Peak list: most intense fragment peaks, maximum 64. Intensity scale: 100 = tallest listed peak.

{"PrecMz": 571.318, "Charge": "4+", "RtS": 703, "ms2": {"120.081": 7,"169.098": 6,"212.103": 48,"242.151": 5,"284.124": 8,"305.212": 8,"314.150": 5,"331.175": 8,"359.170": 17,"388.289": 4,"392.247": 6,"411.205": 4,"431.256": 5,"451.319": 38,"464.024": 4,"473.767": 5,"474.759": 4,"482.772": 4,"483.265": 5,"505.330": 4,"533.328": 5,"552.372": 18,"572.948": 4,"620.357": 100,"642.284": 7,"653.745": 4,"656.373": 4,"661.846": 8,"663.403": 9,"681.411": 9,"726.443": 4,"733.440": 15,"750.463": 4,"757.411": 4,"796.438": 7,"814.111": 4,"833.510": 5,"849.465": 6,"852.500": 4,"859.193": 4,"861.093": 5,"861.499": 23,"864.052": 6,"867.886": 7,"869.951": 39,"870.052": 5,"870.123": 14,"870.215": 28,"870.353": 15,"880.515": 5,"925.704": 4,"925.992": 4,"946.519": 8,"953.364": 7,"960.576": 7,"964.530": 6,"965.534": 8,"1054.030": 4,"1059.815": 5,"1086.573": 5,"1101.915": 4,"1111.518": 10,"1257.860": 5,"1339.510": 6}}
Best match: [TMTpro]-SLDIQVPNFPADETK[TMTpro] (prob. 0.99)
Modifications: a TMTpro tag on the N-terminus and a TMTpro tag on K15
Elemental formula: C90[13C]14H166N20[15N]4O32
Theoretical neutral mass: 2281.2451 Da
Species: Homo sapiens
Observed mass: 2281.243 Da
Residues the ladder does not order: P7-F9, P10-A11
Peak identities:
120.08: Imm-F
169.10: internal PA
212.10: internal PN
242.15: internal IQ
284.12: internal PAD
305.21: whole tag
359.17: internal PNF
392.25: b1
451.32: y1
473.77: y6-H2O^2+
482.77: y6^2+
505.33: b2
552.37: y2
620.36: b3
642.28: internal PNFPAD
661.85: y9^2+
663.40: y3-H2O
681.41: y3
733.44: b4
796.44: y4
833.51: a5
849.47: y5-H2O
861.50: b5
946.52: y6-H2O
960.58: b6
964.53: y6

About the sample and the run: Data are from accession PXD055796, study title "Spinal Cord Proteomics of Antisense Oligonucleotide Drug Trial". Material from Homo sapiens was analysed. The digesting enzyme was trypsin. Spectra were recorded on Orbitrap Astral using HCD fragmentation.